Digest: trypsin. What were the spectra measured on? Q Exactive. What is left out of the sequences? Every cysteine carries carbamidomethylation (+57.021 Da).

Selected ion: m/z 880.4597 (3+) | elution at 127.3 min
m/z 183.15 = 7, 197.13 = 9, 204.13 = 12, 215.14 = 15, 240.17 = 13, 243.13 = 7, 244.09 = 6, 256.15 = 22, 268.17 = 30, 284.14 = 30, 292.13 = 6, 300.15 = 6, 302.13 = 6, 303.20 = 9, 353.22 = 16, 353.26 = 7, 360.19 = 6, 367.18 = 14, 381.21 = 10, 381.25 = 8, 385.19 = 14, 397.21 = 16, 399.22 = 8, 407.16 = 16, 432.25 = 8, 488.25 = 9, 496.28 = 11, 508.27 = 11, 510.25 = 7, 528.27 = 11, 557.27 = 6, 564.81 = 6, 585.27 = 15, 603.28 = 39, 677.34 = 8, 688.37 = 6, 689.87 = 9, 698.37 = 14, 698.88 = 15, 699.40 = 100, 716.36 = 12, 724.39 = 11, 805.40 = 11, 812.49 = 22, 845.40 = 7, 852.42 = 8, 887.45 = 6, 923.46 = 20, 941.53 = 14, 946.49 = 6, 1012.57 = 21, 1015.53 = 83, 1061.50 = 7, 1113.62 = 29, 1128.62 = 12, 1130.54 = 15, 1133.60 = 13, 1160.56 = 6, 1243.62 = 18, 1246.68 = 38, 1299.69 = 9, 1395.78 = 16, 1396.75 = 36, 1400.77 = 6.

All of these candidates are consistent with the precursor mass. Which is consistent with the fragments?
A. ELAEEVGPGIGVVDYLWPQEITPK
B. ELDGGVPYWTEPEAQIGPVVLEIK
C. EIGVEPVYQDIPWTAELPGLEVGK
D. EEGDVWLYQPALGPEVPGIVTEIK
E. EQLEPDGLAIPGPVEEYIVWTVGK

C, EIGVEPVYQDIPWTAELPGLEVGK.

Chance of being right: 99%
Labelled peaks: 197.13: int PV | 204.13: y2+ | 215.14: a2+ | 243.13: b2+ | 244.09: int QD | 256.15: int PW-CO | 268.17: int LPG | 284.14: int PW | 292.13: int YQ | 300.15: b3+ | 302.13: int TAE | 303.20: y3+ | 360.19: int PVY | 367.18: int PWT-H2O | 381.21: b4-H2O+ | 381.25: int LPGL | 385.19: int PWT | 397.21: int ELPG | 399.22: b4+ | 407.16: int YQD | 432.25: y4+ | 488.25: int PVYQ | 496.28: int PGLEV | 510.25: b5-H2O+ | 528.27: b5+ | 585.27: int PWTAE | 603.28: int PVYQD | 689.87: y13-H2O++ | 698.88: y13++ | 699.40: y7+ | 716.36: int PVYQDI | 724.39: b7+ | 812.49: y8+ | 887.45: b8+ | 941.53: y9+ | 1012.57: y10+ | 1113.62: y11+ | 1130.54: b10+ | 1243.62: b11+ | 1299.69: y12+ | 1396.75: y13+